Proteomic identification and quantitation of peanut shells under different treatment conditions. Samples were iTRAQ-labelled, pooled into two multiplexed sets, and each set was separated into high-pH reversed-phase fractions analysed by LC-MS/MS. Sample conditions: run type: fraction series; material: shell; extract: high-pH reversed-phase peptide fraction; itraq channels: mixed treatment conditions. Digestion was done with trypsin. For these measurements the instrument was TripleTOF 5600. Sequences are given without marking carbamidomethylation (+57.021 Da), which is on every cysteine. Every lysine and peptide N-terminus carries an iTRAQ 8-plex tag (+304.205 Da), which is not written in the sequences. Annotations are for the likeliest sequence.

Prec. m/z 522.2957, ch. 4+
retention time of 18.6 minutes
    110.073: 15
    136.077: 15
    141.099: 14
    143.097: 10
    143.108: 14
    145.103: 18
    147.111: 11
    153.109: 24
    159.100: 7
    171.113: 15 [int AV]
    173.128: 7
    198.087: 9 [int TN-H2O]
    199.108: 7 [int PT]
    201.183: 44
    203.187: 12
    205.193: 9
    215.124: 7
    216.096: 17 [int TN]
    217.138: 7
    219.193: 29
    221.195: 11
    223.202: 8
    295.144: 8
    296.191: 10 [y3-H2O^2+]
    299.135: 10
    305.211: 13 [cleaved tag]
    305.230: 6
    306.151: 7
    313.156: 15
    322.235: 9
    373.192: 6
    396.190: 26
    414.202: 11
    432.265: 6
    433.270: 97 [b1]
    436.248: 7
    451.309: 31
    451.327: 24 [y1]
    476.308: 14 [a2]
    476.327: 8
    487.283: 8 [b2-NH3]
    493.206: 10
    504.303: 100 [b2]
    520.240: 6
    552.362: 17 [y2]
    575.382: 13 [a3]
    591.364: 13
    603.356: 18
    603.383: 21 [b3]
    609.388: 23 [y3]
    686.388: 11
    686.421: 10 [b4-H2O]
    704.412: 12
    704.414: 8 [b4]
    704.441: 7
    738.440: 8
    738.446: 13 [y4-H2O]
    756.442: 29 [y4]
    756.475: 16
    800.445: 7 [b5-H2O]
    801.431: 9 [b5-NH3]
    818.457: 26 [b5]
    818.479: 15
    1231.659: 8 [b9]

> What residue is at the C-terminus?
K, that is, lysine.

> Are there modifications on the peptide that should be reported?
No.

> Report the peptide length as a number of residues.
Peptide length = 14 residues.

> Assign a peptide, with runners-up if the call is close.
1. QAVTNPTNTVFGTK	0.99

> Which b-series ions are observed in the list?
b1, b2, b3, b4, b5 and b9.